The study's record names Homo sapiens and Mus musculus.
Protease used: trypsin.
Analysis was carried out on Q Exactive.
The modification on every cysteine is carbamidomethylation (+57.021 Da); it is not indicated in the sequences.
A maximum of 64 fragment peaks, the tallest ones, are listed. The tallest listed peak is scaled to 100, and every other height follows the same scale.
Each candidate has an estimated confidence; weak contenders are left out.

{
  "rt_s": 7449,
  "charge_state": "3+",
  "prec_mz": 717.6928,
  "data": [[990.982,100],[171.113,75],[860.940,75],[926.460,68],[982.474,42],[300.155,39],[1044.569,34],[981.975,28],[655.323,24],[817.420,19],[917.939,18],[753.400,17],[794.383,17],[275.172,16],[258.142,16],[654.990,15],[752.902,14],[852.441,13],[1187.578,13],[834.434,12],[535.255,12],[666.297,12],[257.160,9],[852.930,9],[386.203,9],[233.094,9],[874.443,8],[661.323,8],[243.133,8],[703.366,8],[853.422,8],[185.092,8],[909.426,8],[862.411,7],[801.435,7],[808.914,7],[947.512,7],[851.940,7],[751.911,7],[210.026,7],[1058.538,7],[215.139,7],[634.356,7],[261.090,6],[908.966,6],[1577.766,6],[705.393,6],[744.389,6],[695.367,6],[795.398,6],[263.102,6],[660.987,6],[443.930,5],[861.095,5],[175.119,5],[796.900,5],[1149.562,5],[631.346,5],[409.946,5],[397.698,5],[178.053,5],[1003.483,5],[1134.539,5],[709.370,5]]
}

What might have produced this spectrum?
GIEMSEVRLNLDKMMEQK
Certainty: 0.99

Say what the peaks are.
171.113: b2
215.139: int(IE-CO)
233.094: int(EM-CO)
243.133: int(IE)
257.160: y2-H2O
258.142: y2-NH3
261.090: int(EM)
275.172: y2
300.155: b3
386.203: y3-H2O
397.698: y6 2+
535.255: y4
660.987: y16 3+
661.323: y16 3+ iso1
666.297: y5
703.366: y11 2+
744.389: y12-NH3 2+
752.902: y12 2+
753.400: y12 2+ iso1
794.383: y6
808.914: b14 2+
817.420: y13 2+
851.940: y14-H2O 2+
852.441: y14-H2O 2+ iso1
860.940: y14 2+
909.426: y7
917.939: y15-NH3 2+
926.460: y15 2+
981.975: y16-H2O 2+
982.474: y16-NH3 2+
990.982: y16 2+
Likely also present: FDQPLEASTWLK/2 at m/z 717.87, with b2 263.102, y5 634.356, y6 705.393, y7 834.434, y9 1044.569